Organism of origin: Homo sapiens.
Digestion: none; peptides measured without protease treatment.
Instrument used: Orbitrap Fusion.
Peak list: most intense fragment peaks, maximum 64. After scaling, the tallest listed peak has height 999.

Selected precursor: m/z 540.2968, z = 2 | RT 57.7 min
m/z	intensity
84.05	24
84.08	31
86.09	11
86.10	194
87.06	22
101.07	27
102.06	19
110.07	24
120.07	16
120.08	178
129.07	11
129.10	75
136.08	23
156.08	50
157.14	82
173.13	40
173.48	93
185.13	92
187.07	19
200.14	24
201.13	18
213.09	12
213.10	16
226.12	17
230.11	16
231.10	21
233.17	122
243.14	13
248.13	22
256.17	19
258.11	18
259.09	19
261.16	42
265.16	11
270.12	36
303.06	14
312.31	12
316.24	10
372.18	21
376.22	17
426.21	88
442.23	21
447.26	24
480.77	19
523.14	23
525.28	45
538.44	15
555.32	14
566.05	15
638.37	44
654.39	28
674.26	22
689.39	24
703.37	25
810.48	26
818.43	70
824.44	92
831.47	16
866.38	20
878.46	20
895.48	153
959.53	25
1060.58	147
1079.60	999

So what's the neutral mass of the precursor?
M = (m/z − 1.00728) × 2 = 1078.579 Da.

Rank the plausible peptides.
ALAGELVGVGGH, 99%

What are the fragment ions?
[(84.05, "Imm-E-H2O"), (86.10, "Imm-L/I"), (102.06, "Imm-E"), (110.07, "Imm-H"), (156.08, "y1"), (157.14, "a2"), (185.13, "b2"), (213.10, "y2"), (256.17, "b3"), (258.11, "internal AGE"), (270.12, "y3"), (426.21, "y5"), (442.23, "b5"), (525.28, "y6"), (555.32, "b6"), (638.37, "y7"), (654.39, "b7"), (810.48, "b9"), (824.44, "y9"), (895.48, "y10"), (1079.60, "parent")]
Apparently also in the isolation window: FLEELAKQT, 2+, precursor 539.79. Ions: y1 120.07, y2 248.13, b2 261.16, y3 376.22, y4 447.26, y6 689.39, b6 703.37, y7 818.43, b7 831.47, b8 959.53